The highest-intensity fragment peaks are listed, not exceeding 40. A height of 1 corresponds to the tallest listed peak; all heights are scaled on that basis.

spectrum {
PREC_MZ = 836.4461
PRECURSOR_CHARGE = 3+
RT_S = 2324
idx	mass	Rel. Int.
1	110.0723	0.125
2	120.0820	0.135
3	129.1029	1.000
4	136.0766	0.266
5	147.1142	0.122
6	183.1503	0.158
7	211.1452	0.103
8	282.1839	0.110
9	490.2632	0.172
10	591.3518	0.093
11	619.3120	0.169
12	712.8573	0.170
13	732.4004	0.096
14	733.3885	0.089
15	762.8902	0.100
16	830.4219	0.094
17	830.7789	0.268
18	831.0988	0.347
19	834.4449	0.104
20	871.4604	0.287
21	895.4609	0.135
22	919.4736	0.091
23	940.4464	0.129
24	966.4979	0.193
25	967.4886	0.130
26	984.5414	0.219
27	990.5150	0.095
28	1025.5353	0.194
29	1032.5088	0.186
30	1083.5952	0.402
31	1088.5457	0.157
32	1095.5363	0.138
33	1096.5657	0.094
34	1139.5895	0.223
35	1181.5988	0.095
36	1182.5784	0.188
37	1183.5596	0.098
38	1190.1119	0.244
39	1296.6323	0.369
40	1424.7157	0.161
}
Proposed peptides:
#1 KTLDAAAAEIVKNSEAYLESQQK (prob. 0.99)
PTMs: none | Matched intensity: 69% | Backbone bonds with an ion: 15 of 22 | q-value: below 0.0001 | Measured neutral mass: 2506.316 Da | Residues the ladder does not order: L3-D4, A5-E9, S20-Q22
Explained peaks: 129.1029 (y1-H2O); 136.0766 (Imm-Y); 147.1142 (y1); 490.2632 (y4); 619.3120 (y5); 712.8573 (y12(2+)); 732.4004 (y6); 762.8902 (b15-NH3(2+)); 830.7789 (prec-NH3(3+)); 871.4604 (b9); 895.4609 (y7); 966.4979 (y8); 984.5414 (b10); 1025.5353 (y19(2+)); 1083.5952 (b11); 1095.5363 (y9); 1139.5895 (y21(2+)); 1181.5988 (y22-NH3(2+)); 1182.5784 (y10); 1190.1119 (y22(2+)); 1296.6323 (y11); 1424.7157 (y12)

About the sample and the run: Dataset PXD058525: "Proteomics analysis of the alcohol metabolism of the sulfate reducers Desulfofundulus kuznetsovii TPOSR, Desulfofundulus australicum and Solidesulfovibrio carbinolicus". Experimental condition: material: cells; genotype: wild type; treatment: electron donor: methanol; dose: 20 mM; medium: sulfate basal medium with cobalt and vitamin B12; time: mid-exponential phase. Protease: trypsin. Instrument: Orbitrap Exploris 480 (fragmentation by HCD).